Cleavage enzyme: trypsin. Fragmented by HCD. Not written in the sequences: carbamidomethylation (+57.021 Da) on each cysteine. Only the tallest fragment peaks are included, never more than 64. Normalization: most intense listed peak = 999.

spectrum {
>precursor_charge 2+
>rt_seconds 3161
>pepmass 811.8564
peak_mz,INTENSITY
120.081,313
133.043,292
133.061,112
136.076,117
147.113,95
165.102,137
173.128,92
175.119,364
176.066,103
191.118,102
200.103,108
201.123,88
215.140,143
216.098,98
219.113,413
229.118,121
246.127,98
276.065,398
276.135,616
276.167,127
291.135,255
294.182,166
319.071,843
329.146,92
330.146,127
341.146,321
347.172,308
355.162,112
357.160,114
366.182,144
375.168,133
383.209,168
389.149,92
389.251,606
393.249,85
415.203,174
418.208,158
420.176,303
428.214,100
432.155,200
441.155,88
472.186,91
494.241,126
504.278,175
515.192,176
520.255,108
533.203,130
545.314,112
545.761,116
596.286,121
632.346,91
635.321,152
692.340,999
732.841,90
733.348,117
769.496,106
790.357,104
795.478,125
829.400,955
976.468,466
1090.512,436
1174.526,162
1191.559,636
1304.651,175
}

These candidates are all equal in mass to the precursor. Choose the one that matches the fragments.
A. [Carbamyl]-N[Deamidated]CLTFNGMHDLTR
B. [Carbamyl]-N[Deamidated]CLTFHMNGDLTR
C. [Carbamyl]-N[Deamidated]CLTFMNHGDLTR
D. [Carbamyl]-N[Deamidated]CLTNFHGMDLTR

Answer: D ([Carbamyl]-N[Deamidated]CLTNFHGMDLTR).

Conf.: 0.99
Peak annotations:
  120.081 F immonium
  133.043 C(cam) immonium
  175.119 y1
  201.123 int(DL-CO)
  215.140 int(LT)
  216.098 int(TN)
  229.118 int(DL)
  276.167 y2
  319.071 b2
  357.160 int(CLT-H2O)
  375.168 int(CLT)
  389.251 y3
  415.203 y7++
  432.155 b3
  441.155 int(HGMD)
  504.278 y4
  515.192 b4-H2O
  533.203 b4
  545.761 y9++
  596.286 y10++
  635.321 y5
  692.340 y6
  732.841 y12++
  733.348 y12++ isotope
  829.400 y7
  976.468 y8
  1090.512 y9
  1174.526 y10-NH3
  1191.559 y10
  1304.651 y11